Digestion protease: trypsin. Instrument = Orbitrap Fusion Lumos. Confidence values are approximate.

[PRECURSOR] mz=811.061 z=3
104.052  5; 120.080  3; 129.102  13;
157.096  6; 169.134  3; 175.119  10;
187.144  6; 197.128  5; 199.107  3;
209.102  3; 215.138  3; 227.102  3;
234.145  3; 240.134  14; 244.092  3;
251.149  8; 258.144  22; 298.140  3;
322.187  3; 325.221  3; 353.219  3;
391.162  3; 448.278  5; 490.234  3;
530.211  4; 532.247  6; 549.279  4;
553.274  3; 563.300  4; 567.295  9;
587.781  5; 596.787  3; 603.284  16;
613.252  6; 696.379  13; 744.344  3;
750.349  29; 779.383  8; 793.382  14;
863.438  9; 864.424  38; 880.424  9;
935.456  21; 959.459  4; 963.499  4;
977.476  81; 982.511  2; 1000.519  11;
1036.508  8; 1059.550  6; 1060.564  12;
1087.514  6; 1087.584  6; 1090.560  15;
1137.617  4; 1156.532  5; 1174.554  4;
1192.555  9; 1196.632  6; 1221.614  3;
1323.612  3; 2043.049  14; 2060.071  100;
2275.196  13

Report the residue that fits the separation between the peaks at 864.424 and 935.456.
Difference 71.032, in line with alanine (A) (residue mass 71.037).

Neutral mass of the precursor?
The expression (m/z − 1.00728) × 3 evaluates to 2430.161 Da.

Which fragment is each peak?
977.476	y9
864.424	b9
935.456	b10
1090.560	y10
793.382	b8
129.102	y1-H2O
567.295	b6
1192.555	b13-H2O
880.424	y8
779.383	y7
1036.508	b11
251.149	b2
448.278	y4
104.052	immonium M
530.211	internal-PTSED
549.279	b6-H2O
959.459	y9-H2O
563.300	y5
234.145	y2
298.140	internal-PEA
596.787	b13-H2O²⁺
1221.614	y11
1323.612	b14-H2O
322.187	b3
553.274	b12-H2O²⁺

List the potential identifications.
LHAGSTPEAATSSMLPTSEDTLSK 99%

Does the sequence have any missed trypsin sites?
None present.